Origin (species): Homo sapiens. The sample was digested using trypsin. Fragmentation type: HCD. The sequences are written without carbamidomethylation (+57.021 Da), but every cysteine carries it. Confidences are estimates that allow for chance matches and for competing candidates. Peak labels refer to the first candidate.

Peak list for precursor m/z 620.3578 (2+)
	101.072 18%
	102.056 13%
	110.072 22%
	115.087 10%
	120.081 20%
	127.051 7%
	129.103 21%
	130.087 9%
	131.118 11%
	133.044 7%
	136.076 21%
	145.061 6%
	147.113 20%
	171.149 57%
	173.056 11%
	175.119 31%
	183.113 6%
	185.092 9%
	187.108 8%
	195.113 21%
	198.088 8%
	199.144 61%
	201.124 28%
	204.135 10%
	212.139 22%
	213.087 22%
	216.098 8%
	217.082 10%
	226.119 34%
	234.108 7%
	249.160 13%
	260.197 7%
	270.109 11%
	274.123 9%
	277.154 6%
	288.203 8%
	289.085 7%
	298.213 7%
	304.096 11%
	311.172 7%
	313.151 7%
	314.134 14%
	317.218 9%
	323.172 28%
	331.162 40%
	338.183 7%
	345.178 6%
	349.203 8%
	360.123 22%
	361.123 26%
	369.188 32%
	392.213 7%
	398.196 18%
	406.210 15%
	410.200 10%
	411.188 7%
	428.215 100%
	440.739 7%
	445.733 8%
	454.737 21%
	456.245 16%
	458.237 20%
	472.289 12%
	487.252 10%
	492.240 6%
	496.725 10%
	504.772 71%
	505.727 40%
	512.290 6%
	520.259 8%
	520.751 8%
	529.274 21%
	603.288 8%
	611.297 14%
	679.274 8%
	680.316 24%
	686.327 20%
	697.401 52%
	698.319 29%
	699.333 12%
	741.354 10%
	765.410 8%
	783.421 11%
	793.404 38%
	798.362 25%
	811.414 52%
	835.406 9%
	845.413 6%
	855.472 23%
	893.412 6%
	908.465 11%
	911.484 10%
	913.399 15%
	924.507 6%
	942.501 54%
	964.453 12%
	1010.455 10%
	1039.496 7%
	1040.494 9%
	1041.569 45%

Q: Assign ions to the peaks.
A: {"175.119": "y1", "288.203": "y2", "472.289": "y4", "697.401": "y6", "349.203": "y6 2+", "855.472": "y8", "942.501": "y9", "1041.569": "y10", "199.144": "b2", "298.213": "b3", "171.149": "a2", "313.151": "int QPS", "323.172": "int PQP", "345.178": "int VSGT", "101.072": "immonium Q"}

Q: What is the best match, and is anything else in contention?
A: VVVSGTPQPSLR 99%

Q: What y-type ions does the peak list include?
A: y1, y2, y4, y6, y8, y9 and y10.